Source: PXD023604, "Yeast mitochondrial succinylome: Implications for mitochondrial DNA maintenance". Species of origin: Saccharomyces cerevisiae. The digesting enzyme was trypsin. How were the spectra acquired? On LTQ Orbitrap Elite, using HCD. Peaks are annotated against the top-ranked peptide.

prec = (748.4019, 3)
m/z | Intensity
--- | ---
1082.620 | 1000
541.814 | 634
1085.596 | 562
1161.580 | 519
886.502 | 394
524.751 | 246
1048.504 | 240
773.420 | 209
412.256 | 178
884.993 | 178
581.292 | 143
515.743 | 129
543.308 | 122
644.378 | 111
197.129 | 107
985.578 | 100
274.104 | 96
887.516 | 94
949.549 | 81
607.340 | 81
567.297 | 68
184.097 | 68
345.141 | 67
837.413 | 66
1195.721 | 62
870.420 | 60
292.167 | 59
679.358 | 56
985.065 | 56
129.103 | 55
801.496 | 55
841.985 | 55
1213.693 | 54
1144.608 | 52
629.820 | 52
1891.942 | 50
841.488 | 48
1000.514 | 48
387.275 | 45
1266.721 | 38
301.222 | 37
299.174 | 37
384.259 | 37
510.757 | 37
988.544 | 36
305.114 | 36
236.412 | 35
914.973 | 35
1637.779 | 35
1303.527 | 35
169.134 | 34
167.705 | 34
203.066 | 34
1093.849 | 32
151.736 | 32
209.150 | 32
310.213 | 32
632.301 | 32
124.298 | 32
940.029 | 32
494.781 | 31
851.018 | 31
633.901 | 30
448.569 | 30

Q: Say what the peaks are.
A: 387.28 y3 +LVR | 644.38 y5 +QE | 773.42 y6 +E | 886.50 y7 +L | 985.58 y8 +V | 1082.62 y9 +P | 541.81 y9(2+) | 1195.72 y10 +I | 292.17 b2 +YK | 632.30 b5 +DPQ | 1048.50 b8 +STK(+100.02) | 524.75 b8(2+) | 1161.58 b9 +I | 581.29 b9(2+) | 629.82 b10(2+) +P | 679.36 b11(2+) +V | 515.74 b8-H2O(2+) | 169.13 internal-PV-CO | 197.13 internal-PV | 310.21 internal-IPV

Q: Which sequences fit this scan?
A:
1) YKDPQSTK(+100.02)IPVLEQELVR (prob. 0.99)

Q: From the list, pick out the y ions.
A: y3, y5, y6, y7, y8, y9 and y10.

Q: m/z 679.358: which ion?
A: You are looking at b11(2+) at m/z 679.358, which corresponds to the first 11 residues (YKDPQSTKIPV), charge 2+.